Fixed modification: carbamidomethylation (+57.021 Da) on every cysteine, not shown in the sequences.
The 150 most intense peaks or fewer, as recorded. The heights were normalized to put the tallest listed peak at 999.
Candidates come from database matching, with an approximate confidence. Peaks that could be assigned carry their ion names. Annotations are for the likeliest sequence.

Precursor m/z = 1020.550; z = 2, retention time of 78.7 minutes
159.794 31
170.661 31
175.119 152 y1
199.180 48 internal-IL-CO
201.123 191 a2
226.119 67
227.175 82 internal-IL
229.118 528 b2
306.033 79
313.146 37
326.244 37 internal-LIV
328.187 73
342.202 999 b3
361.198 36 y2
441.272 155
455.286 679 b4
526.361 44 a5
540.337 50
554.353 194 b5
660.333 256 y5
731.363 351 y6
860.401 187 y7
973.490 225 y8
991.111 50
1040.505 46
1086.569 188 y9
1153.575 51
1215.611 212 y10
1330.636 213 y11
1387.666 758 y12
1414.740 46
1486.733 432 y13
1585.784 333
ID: DILIVVGN[Deamidated]EIIEAPMAWR [secure, 99%]
Modifications: deamidation on N8 | Formula: C93H150N22O27S | Monoisotopic mass: 2039.0761 Da | Matched intensity: 85% | Cleavages seen: 14 of 17 | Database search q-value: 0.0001 | Protein's organism: Homo sapiens | Observed mass: 2039.085 Da

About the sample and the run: organism=Homo sapiens. Cleavage enzyme: trypsin. The peptides were measured on Q Exactive HF.